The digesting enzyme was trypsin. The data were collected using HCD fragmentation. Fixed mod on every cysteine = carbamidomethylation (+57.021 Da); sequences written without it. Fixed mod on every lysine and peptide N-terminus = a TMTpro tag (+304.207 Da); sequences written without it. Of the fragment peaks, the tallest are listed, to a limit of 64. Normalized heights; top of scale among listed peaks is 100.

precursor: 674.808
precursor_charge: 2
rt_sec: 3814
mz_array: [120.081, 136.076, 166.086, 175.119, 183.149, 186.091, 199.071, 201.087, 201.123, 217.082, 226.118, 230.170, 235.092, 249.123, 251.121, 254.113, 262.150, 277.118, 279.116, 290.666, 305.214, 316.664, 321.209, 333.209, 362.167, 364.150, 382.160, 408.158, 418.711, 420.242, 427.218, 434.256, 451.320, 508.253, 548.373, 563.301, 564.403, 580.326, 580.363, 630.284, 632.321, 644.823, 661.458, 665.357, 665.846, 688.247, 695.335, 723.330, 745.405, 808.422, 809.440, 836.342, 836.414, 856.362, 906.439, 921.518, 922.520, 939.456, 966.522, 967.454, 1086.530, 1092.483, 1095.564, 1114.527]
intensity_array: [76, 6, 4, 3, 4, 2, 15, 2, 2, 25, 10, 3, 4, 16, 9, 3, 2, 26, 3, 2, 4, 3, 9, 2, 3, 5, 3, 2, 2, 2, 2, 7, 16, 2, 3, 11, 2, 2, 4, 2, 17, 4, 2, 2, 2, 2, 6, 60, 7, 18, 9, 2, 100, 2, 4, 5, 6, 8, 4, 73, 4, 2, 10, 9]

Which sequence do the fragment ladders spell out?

Since the precursor at m/z 674.808 has charge 2+, its neutral mass is 1347.601 Da.

From a start of one proton (1.007), the b ions read from the N-terminal end:
b1 434.256: +433.249 = E with the terminal +304.21
b2 563.301: +129.045 = E
b3 723.330: +160.029 = C(+57.02)
b4 836.414: +113.084 = L/I
b5 967.454: +131.040 = M
b6 1114.527: +147.073 = F
Remainder from the last b ion to MH+ minus water: 216.07 = a mass that would fit D + T, or E + S

Result: EECLMF<gap 216.07>, incomplete where a mass is shown. L is written for L/I.

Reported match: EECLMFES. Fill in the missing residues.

- ES: calculated 216.075, observed 216.07
Peptide mass: 1347.601 Da (calculated).

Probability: 0.99
Assigned peaks:
- b(4), 836.414
- F immonium, 120.081
- b(5), 967.454
- b(3), 723.330
- FE internal, 277.118
- y(2)-H2O, 217.082
- a(4), 808.422
- FE-CO internal, 249.123
- b(2), 563.301
- b(6), 1114.527
- MF-CO internal, 251.121
- a(5), 939.456
- b(1), 434.256
- a(3), 695.335
- y(3)-H2O, 364.150
- intact tag, 305.214
- y(2), 235.092
- a(6), 1086.530
- y(3), 382.160
- MF internal, 279.116
- MFE internal, 408.158